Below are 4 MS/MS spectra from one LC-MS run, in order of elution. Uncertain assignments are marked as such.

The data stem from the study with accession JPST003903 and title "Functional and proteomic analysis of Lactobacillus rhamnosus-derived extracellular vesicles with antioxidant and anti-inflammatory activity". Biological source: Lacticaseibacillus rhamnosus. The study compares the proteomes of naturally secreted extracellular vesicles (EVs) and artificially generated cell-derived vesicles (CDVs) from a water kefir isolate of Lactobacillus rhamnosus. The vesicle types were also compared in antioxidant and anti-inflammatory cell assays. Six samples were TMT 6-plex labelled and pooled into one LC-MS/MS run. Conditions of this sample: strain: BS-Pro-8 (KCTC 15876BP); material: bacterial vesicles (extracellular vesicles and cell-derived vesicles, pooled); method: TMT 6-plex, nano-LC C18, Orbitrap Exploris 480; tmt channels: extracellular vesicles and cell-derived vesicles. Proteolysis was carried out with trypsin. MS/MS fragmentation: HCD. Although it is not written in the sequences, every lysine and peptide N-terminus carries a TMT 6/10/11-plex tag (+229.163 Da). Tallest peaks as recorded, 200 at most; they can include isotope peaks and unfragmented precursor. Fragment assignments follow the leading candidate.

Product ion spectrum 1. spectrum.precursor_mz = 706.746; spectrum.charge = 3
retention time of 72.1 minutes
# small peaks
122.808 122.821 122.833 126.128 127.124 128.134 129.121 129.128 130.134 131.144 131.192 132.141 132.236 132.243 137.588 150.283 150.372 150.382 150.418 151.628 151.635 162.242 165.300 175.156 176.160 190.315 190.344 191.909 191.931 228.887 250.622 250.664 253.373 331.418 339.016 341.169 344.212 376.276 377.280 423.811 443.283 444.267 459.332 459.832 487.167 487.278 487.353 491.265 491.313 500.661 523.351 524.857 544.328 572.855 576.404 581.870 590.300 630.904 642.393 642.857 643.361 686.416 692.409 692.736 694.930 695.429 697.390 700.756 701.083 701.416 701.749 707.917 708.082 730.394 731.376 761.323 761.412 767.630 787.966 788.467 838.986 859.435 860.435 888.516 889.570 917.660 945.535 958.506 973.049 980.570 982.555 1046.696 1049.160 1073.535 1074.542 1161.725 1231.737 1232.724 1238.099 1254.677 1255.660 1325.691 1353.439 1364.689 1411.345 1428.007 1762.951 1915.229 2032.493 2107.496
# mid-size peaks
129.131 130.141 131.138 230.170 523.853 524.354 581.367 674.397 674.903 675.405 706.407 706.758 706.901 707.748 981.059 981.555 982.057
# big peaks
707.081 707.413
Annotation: tag reporter 126.128 | tag reporter 127.124 | tag reporter 128.134 | tag reporter 129.128 | tag reporter 129.131 | tag reporter 130.134 | tag reporter 130.141 | tag reporter 131.138 | tag reporter 131.144 | tag reporter iso1 132.141 | intact tag 230.170 | b1+ 344.212 | y1+ 376.276 | y1+ iso1 377.280 | y3++ 423.811 | b2+ 443.283 | y4++ 459.332 | y4++ iso1 459.832 | y5++ 523.853 | y5++ iso1 524.354 | y5++ iso2 524.857 | b3+ 544.328 | y6-NH3++ 572.855 | y6++ 581.367 | y6++ iso1 581.870 | y7++ 630.904 | y8-NH3++ 686.416 | y8++ 694.930 | y8++ iso1 695.429 | p-NH3+++ 701.083 | p-NH3+++ iso1 701.416 | p-NH3+++ iso2 701.749 | b5+ 730.394 | y10++ 787.966 | y10++ iso1 788.467 | y4+ 917.660 | y5+ 1046.696 | y6+ 1161.725
Leading candidate: NVTADQVN(+0.98)EAIKK
Match confidence: medium
Alternatives: NVTADQ(+0.98)VNEAIKK - very low
The doubt is over which residue is modified.
Measured neutral mass: 2117.216 Da

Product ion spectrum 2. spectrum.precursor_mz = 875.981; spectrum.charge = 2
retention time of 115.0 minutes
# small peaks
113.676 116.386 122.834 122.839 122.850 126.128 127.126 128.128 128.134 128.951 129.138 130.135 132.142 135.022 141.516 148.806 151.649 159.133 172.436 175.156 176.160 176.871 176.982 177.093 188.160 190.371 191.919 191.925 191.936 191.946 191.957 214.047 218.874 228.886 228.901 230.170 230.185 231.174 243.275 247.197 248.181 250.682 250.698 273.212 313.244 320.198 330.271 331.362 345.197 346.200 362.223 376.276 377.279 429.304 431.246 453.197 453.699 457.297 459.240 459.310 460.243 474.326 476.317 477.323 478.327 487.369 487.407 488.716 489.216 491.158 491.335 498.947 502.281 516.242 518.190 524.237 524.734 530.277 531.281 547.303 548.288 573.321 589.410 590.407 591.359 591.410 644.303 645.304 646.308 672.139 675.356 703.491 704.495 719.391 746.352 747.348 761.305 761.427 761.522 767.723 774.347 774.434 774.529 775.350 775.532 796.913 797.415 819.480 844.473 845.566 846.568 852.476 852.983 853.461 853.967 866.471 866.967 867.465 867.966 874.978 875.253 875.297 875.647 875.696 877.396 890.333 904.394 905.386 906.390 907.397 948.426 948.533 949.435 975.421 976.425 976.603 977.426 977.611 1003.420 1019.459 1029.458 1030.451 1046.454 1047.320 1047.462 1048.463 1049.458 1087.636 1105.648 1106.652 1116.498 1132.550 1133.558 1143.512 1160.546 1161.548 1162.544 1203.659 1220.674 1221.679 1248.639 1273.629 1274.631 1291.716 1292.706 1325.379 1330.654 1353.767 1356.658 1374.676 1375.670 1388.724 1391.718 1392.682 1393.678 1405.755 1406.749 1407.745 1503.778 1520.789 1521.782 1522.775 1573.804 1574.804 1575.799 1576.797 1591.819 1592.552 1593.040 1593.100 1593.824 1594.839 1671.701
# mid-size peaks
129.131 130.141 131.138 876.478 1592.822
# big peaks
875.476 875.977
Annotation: tag reporter 126.128 | tag reporter 127.126 | tag reporter 128.128 | tag reporter 128.134 | tag reporter 129.131 | tag reporter 129.138 | tag reporter 130.135 | tag reporter 130.141 | tag reporter 131.138 | tag reporter iso1 132.142 | intact tag 230.170 | intact tag iso1 231.174 | b1+ 345.197 | b1+ iso1 346.200 | y1+ 376.276 | y1+ iso1 377.279 | a2+ 431.246 | b2+ 459.240 | y2-H2O+ 459.310 | b2+ iso1 460.243 | y2+ 477.323 | y2+ iso1 478.327 | a3+ 502.281 | b3+ 530.277 | b3+ iso1 531.281 | y3+ 590.407 | y3+ iso1 591.410 | b4+ 645.304 | b4+ iso1 646.308 | y4+ 703.491 | y4+ iso1 704.495 | a5+ 746.352 | b5+ 774.347 | y5+ 774.529 | b5+ iso1 775.350 | y5+ iso1 775.532 | y6+ 845.566 | y6+ iso1 846.568 | p-H2O++ 866.471 | p-NH3++ 866.967 | p-NH3++ iso1 867.465 | p-NH3++ iso2 867.966 | p++ 875.476 | p++ iso1 875.977 | p++ iso2 876.478 | a6+ 877.396 | b6+ 905.386 | b6+ iso1 906.390 | b6+ iso2 907.397 | a7+ 948.426 | a7+ iso1 949.435 | b7+ 976.425 | y7+ 976.603 | b7+ iso1 977.426 | y7+ iso1 977.611 | a8+ 1019.459 | b8-H2O+ 1029.458 | b8+ 1047.462 | b8+ iso1 1048.463 | b8+ iso2 1049.458 | y8-H2O+ 1087.636 | y8+ 1105.648 | y8+ iso1 1106.652 | a9+ 1132.550 | a9+ iso1 1133.558 | b9-NH3+ 1143.512 | b9+ 1160.546 | b9+ iso1 1161.548 | b9+ iso2 1162.544 | y9-NH3+ 1203.659 | y9+ 1220.674 | y9+ iso1 1221.679 | b10+ 1273.629 | b10+ iso1 1274.631 | y10+ 1291.716 | b11-H2O+ 1356.658 | b11+ 1374.676 | b11+ iso1 1375.670 | y11-NH3+ 1388.724 | y11+ 1405.755 | y11+ iso1 1406.749 | y11+ iso2 1407.745
Leading candidate: DNADEMAAIITK isolated at M+1
Match confidence: high
Matched intensity: 86% | Measured neutral mass: 1749.947 Da (M+1 peak) | Order not fixed by the main ion series: none

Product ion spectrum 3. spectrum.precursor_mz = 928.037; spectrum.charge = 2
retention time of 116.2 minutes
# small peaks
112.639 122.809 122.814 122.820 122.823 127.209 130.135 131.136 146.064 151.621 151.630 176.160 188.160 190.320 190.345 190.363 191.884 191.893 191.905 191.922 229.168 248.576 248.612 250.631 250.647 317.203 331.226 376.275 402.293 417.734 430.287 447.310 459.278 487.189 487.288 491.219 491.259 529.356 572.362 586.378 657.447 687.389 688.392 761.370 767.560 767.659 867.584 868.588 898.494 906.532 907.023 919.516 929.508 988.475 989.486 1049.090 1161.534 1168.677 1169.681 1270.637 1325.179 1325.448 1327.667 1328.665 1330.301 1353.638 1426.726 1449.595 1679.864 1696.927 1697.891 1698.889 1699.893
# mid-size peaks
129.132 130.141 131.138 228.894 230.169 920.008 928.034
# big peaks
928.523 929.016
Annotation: tag reporter 129.132 | tag reporter 130.135 | tag reporter 130.141 | tag reporter 131.136 | tag reporter 131.138 | intact tag 230.169 | y1+ 376.275 | y2-NH3+ 430.287 | y2+ 447.310 | b3+ 459.278 | b4+ 572.362 | y4+ 657.447 | b5+ 687.389 | b5+ iso1 688.392 | y6+ 867.584 | y6+ iso1 868.588 | p-NH3++ 919.516 | p++ 928.034 | b8+ 988.475 | b8+ iso1 989.486 | y9+ 1168.677 | y9+ iso1 1169.681
Leading candidate: ASAIN(+0.98)GEDPLPLAK
Match confidence: medium
Measured neutral mass: 1854.059 Da

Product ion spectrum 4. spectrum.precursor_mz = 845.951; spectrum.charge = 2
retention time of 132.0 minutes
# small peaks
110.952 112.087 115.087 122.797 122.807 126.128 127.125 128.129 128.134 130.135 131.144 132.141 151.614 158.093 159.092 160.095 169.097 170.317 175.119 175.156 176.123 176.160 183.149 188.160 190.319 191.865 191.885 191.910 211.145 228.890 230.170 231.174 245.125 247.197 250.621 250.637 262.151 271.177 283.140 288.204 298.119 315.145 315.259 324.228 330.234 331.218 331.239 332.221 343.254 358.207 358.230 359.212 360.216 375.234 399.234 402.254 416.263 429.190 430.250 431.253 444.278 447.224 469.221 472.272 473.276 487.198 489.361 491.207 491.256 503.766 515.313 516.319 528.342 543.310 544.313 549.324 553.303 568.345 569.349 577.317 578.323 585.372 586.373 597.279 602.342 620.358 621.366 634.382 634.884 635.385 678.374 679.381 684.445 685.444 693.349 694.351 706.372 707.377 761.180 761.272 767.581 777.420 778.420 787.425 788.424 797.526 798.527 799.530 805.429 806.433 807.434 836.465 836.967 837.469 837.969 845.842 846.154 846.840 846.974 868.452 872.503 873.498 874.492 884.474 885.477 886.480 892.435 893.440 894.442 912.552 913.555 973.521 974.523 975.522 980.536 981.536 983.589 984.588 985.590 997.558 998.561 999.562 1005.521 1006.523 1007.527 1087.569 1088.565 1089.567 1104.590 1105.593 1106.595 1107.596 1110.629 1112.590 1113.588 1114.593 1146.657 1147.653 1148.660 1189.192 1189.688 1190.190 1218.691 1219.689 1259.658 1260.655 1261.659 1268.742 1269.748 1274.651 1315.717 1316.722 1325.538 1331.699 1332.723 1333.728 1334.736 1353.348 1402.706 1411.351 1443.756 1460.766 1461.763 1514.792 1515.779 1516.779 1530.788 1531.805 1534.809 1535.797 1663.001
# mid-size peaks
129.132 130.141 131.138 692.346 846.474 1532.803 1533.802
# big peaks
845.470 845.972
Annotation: imm(R-NH3) 112.087 | tag reporter 126.128 | tag reporter 127.125 | tag reporter 128.129 | tag reporter 128.134 | tag reporter 129.132 | tag reporter 130.135 | tag reporter 130.141 | tag reporter 131.138 | tag reporter 131.144 | tag reporter iso1 132.141 | y1-NH3+ 158.093 | imm(W) 159.092 | imm(W) iso1 160.095 | y1+ 175.119 | y1+ iso1 176.123 | intact tag 230.170 | intact tag iso1 231.174 | y2-NH3+ 271.177 | internal PAN 283.140 | y2+ 288.204 | a1+ 331.218 | a1+ iso1 332.221 | b1+ 359.212 | b1+ iso1 360.216 | y3-NH3+ 399.234 | a2+ 402.254 | y3+ 416.263 | internal NWQ 429.190 | b2+ 430.250 | b2+ iso1 431.253 | internal AFDI 447.224 | internal PANW 469.221 | a3+ 549.324 | b3+ 577.317 | b3+ iso1 578.323 | internal PANWQ 597.279 | y4+ 602.342 | b4+ 692.346 | b4+ iso1 693.349 | b4+ iso2 694.351 | y6+ 787.425 | y6+ iso1 788.424 | b5+ 805.429 | b5+ iso1 806.433 | b5+ iso2 807.434 | y7+ 884.474 | y7+ iso1 885.477 | y7+ iso2 886.480 | b7+ 973.521 | b7+ iso1 974.523 | b7+ iso2 975.522 | y8-NH3+ 980.536 | y8-NH3+ iso1 981.536 | y8+ 997.558 | y8+ iso1 998.561 | y8+ iso2 999.562 | b8+ 1087.569 | b8+ iso1 1088.565 | b8+ iso2 1089.567 | y9+ 1112.590 | y9+ iso1 1113.588 | y9+ iso2 1114.593 | y10+ 1259.658 | y10+ iso1 1260.655 | y10+ iso2 1261.659 | b11+ 1514.792
Leading candidate: EAFDIPANWQLR isolated at M+2
Match confidence: high
Matched intensity: 33% | Measured neutral mass: 1689.887 Da (M+2 peak) | Order not fixed by the main ion series: none